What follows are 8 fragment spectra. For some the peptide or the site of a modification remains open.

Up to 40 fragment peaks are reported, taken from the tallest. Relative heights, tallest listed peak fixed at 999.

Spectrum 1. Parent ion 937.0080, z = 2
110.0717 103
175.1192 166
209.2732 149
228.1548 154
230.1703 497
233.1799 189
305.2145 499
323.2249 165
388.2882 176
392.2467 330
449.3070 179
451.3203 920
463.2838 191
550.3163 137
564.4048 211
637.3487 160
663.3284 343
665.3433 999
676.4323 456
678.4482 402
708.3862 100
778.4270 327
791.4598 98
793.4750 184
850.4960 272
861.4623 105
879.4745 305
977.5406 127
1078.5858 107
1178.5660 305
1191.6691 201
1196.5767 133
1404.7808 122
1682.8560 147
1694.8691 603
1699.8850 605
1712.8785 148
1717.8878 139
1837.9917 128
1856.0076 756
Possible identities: unidentified

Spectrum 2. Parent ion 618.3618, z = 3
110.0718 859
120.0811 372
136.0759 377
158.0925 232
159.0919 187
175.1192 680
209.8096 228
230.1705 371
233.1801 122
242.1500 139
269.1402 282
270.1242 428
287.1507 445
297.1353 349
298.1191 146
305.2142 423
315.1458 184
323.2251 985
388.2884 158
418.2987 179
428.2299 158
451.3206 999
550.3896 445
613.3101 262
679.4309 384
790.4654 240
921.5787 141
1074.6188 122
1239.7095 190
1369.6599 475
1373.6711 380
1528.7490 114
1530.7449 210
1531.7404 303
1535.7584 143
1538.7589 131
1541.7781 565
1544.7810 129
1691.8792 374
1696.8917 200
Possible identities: unknown

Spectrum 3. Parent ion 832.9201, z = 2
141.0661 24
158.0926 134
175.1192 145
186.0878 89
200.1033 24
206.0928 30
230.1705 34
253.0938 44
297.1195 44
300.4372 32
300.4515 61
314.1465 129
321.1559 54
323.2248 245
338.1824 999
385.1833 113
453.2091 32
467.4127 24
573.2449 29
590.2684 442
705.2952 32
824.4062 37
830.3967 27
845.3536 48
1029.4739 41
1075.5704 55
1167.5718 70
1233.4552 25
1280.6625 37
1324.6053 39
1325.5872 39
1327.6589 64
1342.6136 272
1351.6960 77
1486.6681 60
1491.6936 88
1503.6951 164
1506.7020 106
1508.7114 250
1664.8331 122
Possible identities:
#1 [TMTpro]-NAQALASDHDYR [85%]
#2 none of these [15%]
Precursor mass error: +1.1 ppm | Matched intensity: 53% | Residues the ladder does not order: N1-S7
Assigned peaks:
mz,ion
175.12,y1
338.18,y2
453.21,y3
590.27,y4
705.30,y5
1075.57,b8
1327.66,b10
158.09,y1-NH3
321.16,y2-NH3
573.24,y4-NH3
845.35,y7-H2O
1029.47,y9-H2O
824.41,precursor-NH3^2+
1664.83,precursor
200.10,AQ internal
253.09,DH internal

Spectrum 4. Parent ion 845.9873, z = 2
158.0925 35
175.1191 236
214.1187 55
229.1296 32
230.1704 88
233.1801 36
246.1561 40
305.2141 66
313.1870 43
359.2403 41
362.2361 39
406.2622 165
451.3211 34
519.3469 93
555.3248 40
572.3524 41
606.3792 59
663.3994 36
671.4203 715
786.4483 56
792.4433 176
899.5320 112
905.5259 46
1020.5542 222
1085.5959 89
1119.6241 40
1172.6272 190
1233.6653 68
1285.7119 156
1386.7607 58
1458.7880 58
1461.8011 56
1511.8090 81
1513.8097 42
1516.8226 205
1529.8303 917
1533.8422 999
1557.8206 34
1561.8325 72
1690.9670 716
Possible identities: unknown

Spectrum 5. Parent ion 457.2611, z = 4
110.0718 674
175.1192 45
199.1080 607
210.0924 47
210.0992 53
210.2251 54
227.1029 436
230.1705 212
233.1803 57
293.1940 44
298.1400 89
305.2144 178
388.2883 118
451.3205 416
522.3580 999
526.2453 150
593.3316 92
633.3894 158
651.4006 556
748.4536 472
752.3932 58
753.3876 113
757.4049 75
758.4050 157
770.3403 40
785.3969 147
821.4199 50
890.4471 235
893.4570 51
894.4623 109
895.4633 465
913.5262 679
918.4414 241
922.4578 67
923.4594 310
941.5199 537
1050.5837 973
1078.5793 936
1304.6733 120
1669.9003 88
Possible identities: no peptide assigned

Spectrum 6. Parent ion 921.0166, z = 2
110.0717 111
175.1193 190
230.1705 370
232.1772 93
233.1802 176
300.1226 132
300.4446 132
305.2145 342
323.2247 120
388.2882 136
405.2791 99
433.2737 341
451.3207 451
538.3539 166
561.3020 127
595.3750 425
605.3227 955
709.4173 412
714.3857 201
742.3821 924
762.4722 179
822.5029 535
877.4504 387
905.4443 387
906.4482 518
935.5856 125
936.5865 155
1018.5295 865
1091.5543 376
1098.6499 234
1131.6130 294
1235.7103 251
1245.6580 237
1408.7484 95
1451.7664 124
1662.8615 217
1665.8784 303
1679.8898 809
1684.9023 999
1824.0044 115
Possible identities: unassigned

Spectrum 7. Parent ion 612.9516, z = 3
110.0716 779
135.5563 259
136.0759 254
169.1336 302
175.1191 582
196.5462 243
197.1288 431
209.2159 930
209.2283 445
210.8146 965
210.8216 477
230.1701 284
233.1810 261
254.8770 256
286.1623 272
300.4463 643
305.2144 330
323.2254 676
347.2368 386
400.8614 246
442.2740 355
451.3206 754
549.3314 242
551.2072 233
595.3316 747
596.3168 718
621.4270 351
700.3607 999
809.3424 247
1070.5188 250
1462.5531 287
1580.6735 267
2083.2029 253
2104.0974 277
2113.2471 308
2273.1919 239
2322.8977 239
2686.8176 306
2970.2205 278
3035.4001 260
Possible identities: no confident match

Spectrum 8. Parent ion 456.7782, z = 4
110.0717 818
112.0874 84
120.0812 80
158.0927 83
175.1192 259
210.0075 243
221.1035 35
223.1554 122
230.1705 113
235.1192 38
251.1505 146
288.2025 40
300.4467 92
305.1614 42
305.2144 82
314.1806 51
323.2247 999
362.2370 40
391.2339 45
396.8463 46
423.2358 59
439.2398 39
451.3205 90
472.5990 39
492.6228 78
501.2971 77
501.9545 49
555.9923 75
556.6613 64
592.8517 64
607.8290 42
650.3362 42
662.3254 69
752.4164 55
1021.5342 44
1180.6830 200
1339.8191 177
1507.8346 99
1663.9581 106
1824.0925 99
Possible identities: not identified

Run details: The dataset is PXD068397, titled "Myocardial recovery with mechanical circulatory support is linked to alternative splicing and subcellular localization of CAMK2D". Origin (species): Homo sapiens. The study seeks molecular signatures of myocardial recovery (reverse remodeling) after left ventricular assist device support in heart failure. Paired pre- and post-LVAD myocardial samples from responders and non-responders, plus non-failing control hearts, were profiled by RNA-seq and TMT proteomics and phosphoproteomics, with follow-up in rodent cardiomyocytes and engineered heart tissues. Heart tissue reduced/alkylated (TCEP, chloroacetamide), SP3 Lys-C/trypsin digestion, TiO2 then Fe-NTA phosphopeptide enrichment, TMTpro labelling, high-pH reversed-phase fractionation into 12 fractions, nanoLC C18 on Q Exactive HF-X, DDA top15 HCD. The digestion used trypsin. For these measurements the instrument was Q Exactive HF-X. Fragment m/z values are singly charged equivalents where a charge could be assigned, and as recorded otherwise.